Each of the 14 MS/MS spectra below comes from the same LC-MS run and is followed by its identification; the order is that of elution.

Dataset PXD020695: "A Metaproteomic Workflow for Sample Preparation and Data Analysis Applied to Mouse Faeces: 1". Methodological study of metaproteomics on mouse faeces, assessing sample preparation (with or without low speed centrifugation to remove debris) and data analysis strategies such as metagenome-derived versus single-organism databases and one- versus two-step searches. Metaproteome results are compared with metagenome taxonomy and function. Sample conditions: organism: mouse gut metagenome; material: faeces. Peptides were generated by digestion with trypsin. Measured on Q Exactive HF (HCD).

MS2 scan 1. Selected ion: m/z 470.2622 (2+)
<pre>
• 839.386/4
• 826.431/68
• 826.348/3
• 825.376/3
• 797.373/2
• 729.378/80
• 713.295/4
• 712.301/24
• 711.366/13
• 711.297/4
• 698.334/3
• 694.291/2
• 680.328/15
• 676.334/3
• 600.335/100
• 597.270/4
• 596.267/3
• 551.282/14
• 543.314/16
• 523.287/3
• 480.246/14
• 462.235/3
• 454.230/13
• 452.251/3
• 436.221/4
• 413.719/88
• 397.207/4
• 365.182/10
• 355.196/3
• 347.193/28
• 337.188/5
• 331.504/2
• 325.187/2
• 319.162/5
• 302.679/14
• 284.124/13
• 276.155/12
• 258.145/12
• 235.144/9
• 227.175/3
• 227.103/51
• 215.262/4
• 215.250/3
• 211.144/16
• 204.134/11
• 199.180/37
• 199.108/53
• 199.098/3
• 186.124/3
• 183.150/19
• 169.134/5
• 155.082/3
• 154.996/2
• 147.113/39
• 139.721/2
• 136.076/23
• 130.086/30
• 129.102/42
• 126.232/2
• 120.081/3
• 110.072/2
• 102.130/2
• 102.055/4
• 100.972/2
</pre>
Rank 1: IPEGPVAEK - 95%
Modifications: none | Error: +2.7 ppm | Matched intensity: 74% | Backbone bonds with an ion: 7 of 8 | Neutral mass: 938.510 Da
What each peak is:
  102.055 Imm-E
  129.102 y1-18
  130.086 y1-17
  147.113 y1
  155.082 internal-GP
  183.150 a2
  199.108 internal-PE-28
  211.144 b2
  227.103 internal-PE
  258.145 y2-18
  276.155 y2
  284.124 internal-PEG
  325.187 internal-GPVA
  347.193 y3
  397.207 b4
  413.719 y8^2+
  480.246 internal-PEGPV
  543.314 y5
  551.282 internal-PEGPVA
  600.335 y6
  711.366 y7-18
  729.378 y7
  826.431 y8

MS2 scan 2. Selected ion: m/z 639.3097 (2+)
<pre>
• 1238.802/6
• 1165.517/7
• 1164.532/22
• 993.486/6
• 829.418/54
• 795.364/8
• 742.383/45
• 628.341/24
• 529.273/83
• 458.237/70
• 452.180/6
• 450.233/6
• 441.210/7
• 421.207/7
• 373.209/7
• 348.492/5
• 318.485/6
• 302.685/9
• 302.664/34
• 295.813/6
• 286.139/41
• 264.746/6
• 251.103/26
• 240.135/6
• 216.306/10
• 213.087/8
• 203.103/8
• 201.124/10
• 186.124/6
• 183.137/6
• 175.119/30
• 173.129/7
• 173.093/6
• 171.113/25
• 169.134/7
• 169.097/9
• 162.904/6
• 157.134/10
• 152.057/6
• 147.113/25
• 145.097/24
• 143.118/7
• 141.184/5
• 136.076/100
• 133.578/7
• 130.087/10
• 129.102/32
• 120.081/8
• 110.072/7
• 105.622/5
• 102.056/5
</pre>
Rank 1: IGDYSNVAPGER - 99%
Modifications: none | Error: +0.1 ppm | Matched intensity: 62% | Backbone bonds with an ion: 9 of 11 | Neutral mass: 1276.605 Da
What each peak is:
  102.056 Imm-E
  136.076 Imm-Y
  143.118 a2
  169.097 internal-AP
  171.113 b2
  175.119 y1
  251.103 internal-YS
  286.139 b3
  441.210 y4-17
  458.237 y4
  529.273 y5
  628.341 y6
  742.383 y7
  829.418 y8
  1164.532 y11

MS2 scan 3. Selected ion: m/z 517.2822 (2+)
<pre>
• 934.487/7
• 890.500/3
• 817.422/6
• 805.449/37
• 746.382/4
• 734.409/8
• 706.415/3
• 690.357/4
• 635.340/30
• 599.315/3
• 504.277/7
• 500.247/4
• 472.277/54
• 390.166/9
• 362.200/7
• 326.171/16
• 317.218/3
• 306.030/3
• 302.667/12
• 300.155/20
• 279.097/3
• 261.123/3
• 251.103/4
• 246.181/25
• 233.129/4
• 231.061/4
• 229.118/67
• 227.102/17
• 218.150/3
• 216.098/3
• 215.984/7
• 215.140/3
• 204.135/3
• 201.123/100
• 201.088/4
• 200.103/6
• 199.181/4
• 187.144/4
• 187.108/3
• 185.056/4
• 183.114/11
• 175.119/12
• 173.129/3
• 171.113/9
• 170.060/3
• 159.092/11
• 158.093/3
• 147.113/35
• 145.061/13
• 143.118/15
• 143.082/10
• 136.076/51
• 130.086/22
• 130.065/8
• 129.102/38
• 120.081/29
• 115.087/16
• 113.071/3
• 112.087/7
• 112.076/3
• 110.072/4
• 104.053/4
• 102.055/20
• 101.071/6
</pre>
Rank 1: VEAVYPEVK - 98%
Modifications: none | Error: +0.7 ppm | Matched intensity: 70% | Backbone bonds with an ion: 7 of 8 | Neutral mass: 1032.550 Da
What each peak is:
  102.055 Imm-E
  129.102 y1-18
  130.086 y1-17
  136.076 Imm-Y
  143.118 internal-AV-28
  147.113 y1
  171.113 internal-AV
  201.088 internal-EA
  201.123 a2
  227.102 internal-PE
  229.118 b2
  233.129 internal-YP-28
  246.181 y2
  261.123 internal-YP
  300.155 b3
  326.171 internal-PEV
  390.166 internal-YPE
  472.277 y4
  635.340 y5
  734.409 y6
  805.449 y7
  934.487 y8

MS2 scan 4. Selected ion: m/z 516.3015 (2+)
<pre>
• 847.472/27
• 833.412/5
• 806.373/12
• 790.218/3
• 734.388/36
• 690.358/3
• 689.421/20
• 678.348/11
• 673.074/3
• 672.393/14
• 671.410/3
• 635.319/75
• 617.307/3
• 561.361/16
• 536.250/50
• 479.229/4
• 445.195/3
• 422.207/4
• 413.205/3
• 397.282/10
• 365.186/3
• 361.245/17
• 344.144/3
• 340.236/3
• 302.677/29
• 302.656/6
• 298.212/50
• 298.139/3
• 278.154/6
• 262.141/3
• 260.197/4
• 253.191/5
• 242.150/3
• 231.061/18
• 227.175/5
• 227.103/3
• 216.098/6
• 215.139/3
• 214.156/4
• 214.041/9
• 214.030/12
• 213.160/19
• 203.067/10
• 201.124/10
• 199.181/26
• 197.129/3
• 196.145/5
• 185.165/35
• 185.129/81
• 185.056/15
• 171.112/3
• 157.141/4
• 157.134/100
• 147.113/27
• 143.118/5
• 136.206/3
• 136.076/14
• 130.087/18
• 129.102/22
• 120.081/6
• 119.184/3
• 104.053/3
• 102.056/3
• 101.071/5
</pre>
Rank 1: AIIVVGGGSMK - 99%
Modifications: none | Error: +3.8 ppm | Matched intensity: 66% | Backbone bonds with an ion: 9 of 10 | Neutral mass: 1030.588 Da
What each peak is:
  104.053 Imm-M
  129.102 y1-18
  130.087 y1-17
  147.113 y1
  157.134 a2
  185.129 b2
  185.165 internal-IV-28
  199.181 internal-II-28
  213.160 internal-IV
  227.175 internal-II
  278.154 y2
  298.212 b3
  365.186 y3
  397.282 b4
  422.207 y4
  479.229 y5
  536.250 y6
  617.307 y7-18
  635.319 y7
  734.388 y8
  847.472 y9

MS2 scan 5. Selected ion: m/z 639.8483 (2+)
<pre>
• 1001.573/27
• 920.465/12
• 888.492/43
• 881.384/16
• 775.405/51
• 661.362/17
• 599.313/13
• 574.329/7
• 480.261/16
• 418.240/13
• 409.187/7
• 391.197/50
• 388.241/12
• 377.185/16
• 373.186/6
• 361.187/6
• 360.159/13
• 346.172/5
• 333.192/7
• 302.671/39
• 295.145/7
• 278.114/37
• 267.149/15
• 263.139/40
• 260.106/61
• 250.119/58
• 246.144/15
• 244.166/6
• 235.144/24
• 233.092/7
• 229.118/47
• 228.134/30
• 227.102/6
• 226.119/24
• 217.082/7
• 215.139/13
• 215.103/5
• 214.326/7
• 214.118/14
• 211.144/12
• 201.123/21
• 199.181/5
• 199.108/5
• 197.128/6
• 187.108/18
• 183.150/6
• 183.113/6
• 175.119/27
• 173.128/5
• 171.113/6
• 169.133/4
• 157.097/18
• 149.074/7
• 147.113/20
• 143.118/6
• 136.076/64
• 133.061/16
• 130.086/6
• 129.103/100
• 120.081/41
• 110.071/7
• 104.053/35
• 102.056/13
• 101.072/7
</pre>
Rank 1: NYLLNSGVAATR - 95%
Modifications: none | Error: +7.2 ppm | Matched intensity: 39% | Backbone bonds with an ion: 7 of 11 | Neutral mass: 1277.682 Da
What each peak is:
  136.076 Imm-Y
  175.119 y1
  228.134 internal-GVA
  250.119 a2
  260.106 b2-18
  278.114 b2
  373.186 b3-18
  391.197 b3
  418.240 y4
  574.329 y6
  661.362 y7
  775.405 y8
  888.492 y9
  1001.573 y10

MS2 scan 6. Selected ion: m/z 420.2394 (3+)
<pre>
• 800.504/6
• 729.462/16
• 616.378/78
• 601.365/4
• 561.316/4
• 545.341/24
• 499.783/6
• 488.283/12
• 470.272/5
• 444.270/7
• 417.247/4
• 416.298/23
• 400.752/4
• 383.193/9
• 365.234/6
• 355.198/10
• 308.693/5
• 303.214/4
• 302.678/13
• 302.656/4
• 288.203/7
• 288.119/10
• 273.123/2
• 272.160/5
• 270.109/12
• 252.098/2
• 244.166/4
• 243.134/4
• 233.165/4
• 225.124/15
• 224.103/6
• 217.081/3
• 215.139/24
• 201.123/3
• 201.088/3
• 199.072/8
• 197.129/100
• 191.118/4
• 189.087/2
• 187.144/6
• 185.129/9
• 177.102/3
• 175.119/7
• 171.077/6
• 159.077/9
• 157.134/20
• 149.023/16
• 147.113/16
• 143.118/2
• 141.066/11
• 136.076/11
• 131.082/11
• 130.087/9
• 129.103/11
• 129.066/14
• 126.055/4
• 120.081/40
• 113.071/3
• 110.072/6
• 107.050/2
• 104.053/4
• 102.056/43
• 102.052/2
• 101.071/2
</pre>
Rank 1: ELESAIAELRK - 99%
Modifications: none | Error: +2.8 ppm | Matched intensity: 45% | Backbone bonds with an ion: 9 of 10 | Neutral mass: 1257.696 Da
What each peak is:
  102.056 a1
  129.103 y1-18
  130.087 y1-17
  147.113 y1
  215.139 a2
  225.124 b2-18
  243.134 b2
  270.109 internal-ESA-18
  272.160 internal-SAI
  288.119 internal-ESA
  303.214 y2
  308.693 y5^2+
  365.234 y6^2+
  400.752 y7^2+
  416.298 y3
  444.270 y8^2+
  470.272 internal-AELR
  499.783 y9-18^2+
  545.341 y4
  616.378 y5
  729.462 y6
  800.504 y7

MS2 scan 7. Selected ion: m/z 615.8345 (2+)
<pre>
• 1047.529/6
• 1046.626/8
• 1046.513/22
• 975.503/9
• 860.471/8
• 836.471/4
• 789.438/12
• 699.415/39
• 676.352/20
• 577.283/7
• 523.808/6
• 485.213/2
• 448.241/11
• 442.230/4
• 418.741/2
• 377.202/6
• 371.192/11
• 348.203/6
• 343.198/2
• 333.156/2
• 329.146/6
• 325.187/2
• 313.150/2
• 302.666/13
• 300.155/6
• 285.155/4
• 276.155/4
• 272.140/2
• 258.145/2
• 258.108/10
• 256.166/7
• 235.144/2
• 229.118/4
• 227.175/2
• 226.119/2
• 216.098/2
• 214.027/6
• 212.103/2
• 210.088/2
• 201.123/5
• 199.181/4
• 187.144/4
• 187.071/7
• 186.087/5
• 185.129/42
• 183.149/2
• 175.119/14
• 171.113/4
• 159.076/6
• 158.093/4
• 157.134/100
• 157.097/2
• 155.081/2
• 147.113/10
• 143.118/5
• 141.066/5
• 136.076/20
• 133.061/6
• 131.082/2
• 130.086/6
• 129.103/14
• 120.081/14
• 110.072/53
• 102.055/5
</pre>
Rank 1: AIADAIVEATEK - 99%
Modifications: none | Error: +3.3 ppm | Matched intensity: 52% | Backbone bonds with an ion: 10 of 11 | Neutral mass: 1229.654 Da
What each peak is:
  102.055 Imm-E
  129.103 y1-18
  130.086 y1-17
  147.113 y1
  157.134 a2
  159.076 internal-AD-28
  185.129 b2
  187.071 internal-AD
  201.123 internal-VE-28
  229.118 internal-VE
  256.166 b3
  258.108 internal-ADA
  258.145 y2-18
  276.155 y2
  300.155 internal-IAD
  343.198 a4
  371.192 b4
  377.202 y3
  442.230 b5
  448.241 y4
  577.283 y5
  676.352 y6
  789.438 y7
  860.471 y8
  975.503 y9

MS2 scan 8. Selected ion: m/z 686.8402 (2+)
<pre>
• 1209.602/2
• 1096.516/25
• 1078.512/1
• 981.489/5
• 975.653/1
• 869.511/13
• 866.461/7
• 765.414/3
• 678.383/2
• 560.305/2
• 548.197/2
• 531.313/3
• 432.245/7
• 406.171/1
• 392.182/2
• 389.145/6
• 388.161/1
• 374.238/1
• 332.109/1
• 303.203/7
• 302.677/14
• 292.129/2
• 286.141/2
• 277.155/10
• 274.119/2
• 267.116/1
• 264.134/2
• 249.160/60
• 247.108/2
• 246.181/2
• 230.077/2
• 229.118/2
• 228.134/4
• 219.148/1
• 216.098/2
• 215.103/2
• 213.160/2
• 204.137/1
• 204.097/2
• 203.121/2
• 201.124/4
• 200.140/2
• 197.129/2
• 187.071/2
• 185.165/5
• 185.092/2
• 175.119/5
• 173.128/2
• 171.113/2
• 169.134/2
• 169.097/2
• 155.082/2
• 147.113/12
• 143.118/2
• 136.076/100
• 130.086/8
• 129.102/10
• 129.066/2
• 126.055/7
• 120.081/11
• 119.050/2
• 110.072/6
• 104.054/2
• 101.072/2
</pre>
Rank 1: YLDDTSFVEGVK - 99%
Modifications: none | Error: +7.3 ppm | Matched intensity: 71% | Backbone bonds with an ion: 11 of 11 | Neutral mass: 1371.666 Da
What each peak is:
  120.081 Imm-F
  129.102 y1-18
  130.086 y1-17
  136.076 Imm-Y
  147.113 y1
  187.071 internal-EG
  201.124 internal-LD-28
  229.118 internal-LD
  246.181 y2
  249.160 a2
  277.155 b2
  286.141 internal-VEG
  303.203 y3
  332.109 internal-DDT
  392.182 b3
  432.245 y4
  531.313 y5
  678.383 y6
  765.414 y7
  866.461 y8
  981.489 y9
  1078.512 y10-18
  1096.516 y10
  1209.602 y11

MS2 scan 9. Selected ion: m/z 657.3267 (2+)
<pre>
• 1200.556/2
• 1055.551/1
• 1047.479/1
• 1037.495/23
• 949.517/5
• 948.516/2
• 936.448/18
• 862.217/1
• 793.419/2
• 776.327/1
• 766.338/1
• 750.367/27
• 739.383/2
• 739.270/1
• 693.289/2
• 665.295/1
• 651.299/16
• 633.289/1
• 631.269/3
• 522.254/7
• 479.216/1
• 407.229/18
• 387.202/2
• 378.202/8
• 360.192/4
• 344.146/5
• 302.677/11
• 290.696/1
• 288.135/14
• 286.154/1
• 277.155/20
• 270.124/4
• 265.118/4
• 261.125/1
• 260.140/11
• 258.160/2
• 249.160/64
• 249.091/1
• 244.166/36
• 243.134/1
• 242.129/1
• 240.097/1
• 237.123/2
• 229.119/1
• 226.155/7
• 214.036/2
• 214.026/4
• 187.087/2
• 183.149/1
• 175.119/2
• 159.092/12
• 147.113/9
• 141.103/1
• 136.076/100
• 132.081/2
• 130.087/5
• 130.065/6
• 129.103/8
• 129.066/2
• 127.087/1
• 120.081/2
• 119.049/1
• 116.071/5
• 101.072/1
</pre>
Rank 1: LYTWVEDYPK - 99%
Modifications: none | Error: +3.7 ppm | Matched intensity: 85% | Backbone bonds with an ion: 9 of 9 | Neutral mass: 1312.639 Da
What each peak is:
  129.103 y1-18
  130.087 y1-17
  136.076 Imm-Y
  147.113 y1
  159.092 Imm-W
  226.155 y2-18
  229.119 internal-VE
  237.123 internal-YT-28
  244.166 y2
  249.160 a2
  258.160 internal-WV-28
  260.140 internal-TW-28
  261.125 internal-YP
  265.118 internal-YT
  270.124 internal-TW-18
  277.155 b2
  286.154 internal-WV
  288.135 internal-TW
  344.146 internal-VED
  360.192 b3-18
  378.202 b3
  387.202 internal-TWV
  407.229 y3
  522.254 y4
  633.289 y5-18
  651.299 y5
  750.367 y6
  936.448 y7
  1037.495 y8
  1200.556 y9

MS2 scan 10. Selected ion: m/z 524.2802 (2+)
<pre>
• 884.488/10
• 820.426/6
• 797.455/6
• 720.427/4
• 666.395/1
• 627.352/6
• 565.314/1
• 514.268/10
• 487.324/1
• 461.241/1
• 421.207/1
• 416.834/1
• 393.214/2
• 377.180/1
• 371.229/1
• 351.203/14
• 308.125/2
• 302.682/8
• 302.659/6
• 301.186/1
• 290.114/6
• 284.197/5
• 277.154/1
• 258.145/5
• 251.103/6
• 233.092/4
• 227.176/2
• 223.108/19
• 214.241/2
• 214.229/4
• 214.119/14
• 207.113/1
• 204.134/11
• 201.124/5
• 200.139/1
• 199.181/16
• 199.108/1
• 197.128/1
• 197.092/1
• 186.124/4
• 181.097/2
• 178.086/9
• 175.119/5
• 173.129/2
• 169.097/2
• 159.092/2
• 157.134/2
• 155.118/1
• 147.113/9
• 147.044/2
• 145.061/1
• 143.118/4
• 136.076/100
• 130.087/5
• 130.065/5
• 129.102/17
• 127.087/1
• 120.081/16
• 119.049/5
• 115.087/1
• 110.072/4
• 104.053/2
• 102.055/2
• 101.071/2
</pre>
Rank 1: YSGLLYFGK - 99%
Modifications: none | Error: +2.1 ppm | Matched intensity: 70% | Backbone bonds with an ion: 8 of 8 | Neutral mass: 1046.546 Da
What each peak is:
  120.081 Imm-F
  129.102 y1-18
  130.087 y1-17
  136.076 Imm-Y
  145.061 internal-SG
  147.113 y1
  186.124 y2-18
  199.181 internal-LL-28
  204.134 y2
  223.108 a2
  227.176 internal-LL
  233.092 b2-18
  251.103 b2
  258.145 internal-SGL
  277.154 internal-LY
  284.197 internal-GLL
  290.114 b3-18
  308.125 b3
  351.203 y3
  371.229 internal-SGLL
  393.214 a4
  421.207 b4
  514.268 y4
  627.352 y5
  797.455 y7
  884.488 y8

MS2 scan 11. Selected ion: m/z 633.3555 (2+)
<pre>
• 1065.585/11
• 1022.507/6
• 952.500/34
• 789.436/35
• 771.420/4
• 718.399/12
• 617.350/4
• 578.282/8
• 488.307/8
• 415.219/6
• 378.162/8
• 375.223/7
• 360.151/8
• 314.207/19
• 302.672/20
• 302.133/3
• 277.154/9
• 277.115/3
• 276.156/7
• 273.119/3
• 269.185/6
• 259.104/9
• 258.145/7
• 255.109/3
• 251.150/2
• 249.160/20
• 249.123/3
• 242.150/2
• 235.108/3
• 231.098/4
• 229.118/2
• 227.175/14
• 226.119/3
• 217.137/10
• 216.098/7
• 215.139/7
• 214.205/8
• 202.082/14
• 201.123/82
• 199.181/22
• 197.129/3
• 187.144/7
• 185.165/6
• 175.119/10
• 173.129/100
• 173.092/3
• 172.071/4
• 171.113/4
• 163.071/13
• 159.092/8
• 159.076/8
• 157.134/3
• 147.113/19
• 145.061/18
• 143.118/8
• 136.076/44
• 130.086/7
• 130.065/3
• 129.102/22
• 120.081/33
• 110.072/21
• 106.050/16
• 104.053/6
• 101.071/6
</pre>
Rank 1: SLLYATELVEK - 99%
Modifications: none | Error: +3.9 ppm | Matched intensity: 62% | Backbone bonds with an ion: 9 of 10 | Neutral mass: 1264.696 Da
What each peak is:
  129.102 y1-18
  130.086 y1-17
  136.076 Imm-Y
  147.113 y1
  173.092 internal-AT
  173.129 a2
  199.181 internal-LL-28
  201.123 b2
  227.175 internal-LL
  229.118 internal-VE
  231.098 internal-TE
  235.108 internal-YA
  249.160 internal-LY-28
  258.145 y2-18
  276.156 y2
  277.154 internal-LY
  302.133 internal-ATE
  314.207 b3
  375.223 y3
  415.219 internal-ATEL
  488.307 y4
  617.350 y5
  718.399 y6
  771.420 y7-18
  789.436 y7
  952.500 y8
  1065.585 y9

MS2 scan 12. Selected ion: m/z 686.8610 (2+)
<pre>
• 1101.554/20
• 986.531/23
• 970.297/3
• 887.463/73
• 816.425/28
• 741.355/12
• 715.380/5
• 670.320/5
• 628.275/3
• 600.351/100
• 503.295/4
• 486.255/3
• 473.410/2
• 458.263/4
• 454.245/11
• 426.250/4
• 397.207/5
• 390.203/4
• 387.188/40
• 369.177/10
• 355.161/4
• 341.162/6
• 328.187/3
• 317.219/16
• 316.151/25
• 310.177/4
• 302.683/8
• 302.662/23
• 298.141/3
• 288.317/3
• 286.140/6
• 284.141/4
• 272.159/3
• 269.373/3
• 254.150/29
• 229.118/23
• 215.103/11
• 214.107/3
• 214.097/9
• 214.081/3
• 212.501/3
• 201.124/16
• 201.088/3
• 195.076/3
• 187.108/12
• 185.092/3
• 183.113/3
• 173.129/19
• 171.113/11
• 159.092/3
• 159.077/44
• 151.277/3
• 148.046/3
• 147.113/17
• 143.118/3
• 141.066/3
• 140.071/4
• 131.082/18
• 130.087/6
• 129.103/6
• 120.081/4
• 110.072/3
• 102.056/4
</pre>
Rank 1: VSLDAATDPWGIK - 99%
Modifications: none | Error: +2.9 ppm | Matched intensity: 50% | Backbone bonds with an ion: 8 of 12 | Neutral mass: 1371.707 Da
What each peak is:
  129.103 y1-18
  130.087 y1-17
  147.113 y1
  159.092 Imm-W
  187.108 b2
  298.141 internal-SLD-18
  316.151 internal-SLD
  317.219 y3
  341.162 internal-PWG
  387.188 internal-SLDA
  397.207 b4-18
  454.245 internal-PWGI
  458.263 a5
  486.255 b5
  503.295 y4
  600.351 y5
  715.380 y6
  816.425 y7
  887.463 y8

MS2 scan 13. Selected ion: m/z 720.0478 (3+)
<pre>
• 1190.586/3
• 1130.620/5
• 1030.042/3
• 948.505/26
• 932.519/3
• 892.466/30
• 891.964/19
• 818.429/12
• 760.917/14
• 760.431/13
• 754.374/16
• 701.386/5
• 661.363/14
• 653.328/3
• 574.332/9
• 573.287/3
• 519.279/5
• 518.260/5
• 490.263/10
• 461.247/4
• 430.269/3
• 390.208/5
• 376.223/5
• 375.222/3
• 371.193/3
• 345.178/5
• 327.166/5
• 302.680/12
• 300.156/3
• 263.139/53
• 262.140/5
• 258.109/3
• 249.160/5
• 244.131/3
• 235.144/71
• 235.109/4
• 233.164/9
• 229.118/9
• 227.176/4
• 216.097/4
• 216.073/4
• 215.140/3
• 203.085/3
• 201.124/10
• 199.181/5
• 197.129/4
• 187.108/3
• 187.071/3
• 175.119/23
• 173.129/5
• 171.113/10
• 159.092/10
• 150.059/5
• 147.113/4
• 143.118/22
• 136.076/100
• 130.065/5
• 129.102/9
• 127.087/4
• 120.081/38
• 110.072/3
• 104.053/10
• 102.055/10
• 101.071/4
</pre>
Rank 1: VYLFDSFRPTPELSFAIR - 90%
Modifications: none | Error: -2.0 ppm | Matched intensity: 61% | Backbone bonds with an ion: 8 of 17 | Neutral mass: 2157.122 Da
What each peak is:
  102.055 Imm-E
  120.081 Imm-F
  136.076 Imm-Y
  173.129 internal-LS-28
  175.119 y1
  201.124 internal-LS
  235.109 internal-SF
  235.144 a2
  263.139 b2
  376.223 b3
  653.328 b11-18^2+
  760.917 y13^2+
  818.429 y14^2+
  891.964 y15^2+
  892.466 y15^2+ iso1
  932.519 y8
  948.505 y16^2+
  1030.042 y17^2+
  1130.620 y10

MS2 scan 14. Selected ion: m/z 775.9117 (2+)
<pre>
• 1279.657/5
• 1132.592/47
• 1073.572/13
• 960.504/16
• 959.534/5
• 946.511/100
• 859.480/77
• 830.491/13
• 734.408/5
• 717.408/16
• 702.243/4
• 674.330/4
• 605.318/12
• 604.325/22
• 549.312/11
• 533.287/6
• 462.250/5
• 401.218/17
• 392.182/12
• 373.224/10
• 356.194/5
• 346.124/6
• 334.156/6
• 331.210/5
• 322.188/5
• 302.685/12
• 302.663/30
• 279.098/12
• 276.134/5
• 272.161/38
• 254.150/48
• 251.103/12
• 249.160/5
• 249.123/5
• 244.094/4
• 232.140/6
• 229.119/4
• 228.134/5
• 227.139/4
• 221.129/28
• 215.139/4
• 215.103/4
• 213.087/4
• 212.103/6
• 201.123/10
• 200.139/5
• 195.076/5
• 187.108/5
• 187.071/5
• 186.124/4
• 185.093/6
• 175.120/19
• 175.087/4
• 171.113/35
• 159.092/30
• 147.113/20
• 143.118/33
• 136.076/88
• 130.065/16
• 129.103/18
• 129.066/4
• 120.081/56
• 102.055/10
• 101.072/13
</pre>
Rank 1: GLTFWSPNVNIFR - 99%
Modifications: none | Error: +3.0 ppm | Matched intensity: 56% | Backbone bonds with an ion: 8 of 12 | Neutral mass: 1549.809 Da
What each peak is:
  120.081 Imm-F
  143.118 a2
  159.092 Imm-W
  171.113 b2
  175.120 y1
  185.093 internal-SP
  200.139 internal-NI-28
  212.103 internal-PN
  215.139 internal-LT
  221.129 internal-TF-28
  228.134 internal-NI
  249.123 internal-TF
  254.150 b3-18
  272.161 b3
  322.188 y2
  334.156 internal-FW
  401.218 b4-18
  549.312 y4
  674.330 b6-18
  859.480 y7
  946.511 y8
  1132.592 y9
  1279.657 y10